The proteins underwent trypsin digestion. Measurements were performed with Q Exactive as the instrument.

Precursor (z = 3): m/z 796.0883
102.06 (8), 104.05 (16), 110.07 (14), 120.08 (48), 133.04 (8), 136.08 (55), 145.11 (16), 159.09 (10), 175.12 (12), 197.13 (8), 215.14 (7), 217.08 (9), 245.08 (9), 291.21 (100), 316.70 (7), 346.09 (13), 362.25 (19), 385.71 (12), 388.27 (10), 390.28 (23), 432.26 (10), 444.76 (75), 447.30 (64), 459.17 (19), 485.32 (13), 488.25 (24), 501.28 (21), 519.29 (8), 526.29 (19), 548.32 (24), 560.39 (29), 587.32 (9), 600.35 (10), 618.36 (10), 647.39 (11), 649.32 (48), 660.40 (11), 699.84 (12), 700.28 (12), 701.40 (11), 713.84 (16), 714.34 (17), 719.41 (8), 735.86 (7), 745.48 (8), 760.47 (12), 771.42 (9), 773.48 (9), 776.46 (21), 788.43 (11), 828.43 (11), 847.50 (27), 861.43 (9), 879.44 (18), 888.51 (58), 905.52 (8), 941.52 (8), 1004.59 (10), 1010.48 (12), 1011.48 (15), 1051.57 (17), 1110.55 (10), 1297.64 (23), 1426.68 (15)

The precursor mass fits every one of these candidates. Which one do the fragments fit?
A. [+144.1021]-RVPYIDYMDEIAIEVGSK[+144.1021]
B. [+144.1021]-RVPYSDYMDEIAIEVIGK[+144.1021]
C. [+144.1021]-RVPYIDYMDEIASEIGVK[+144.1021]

C ([+144.1021]-RVPYIDYMDEIASEIGVK[+144.1021]). Tally of matched b and y ions: 13 for A, 3 for B and 16 for C.

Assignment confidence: 99%
Fragment annotation:
291.21 → y1
444.76 → b6++
447.30 → y3
888.51 → b6
136.08 → imm. Y
649.32 → b9++
560.39 → y4
847.50 → y7
390.28 → y2
1297.64 → b9
776.46 → y6
526.29 → b7++
714.34 → b10++ isotope
1051.57 → b7
713.84 → b10++
145.11 → intact tag
104.05 → imm. M
1426.68 → b10
660.40 → b4
773.48 → b5
245.08 → int DE
217.08 → int SE
197.13 → int VP
102.06 → imm. E
745.48 → a5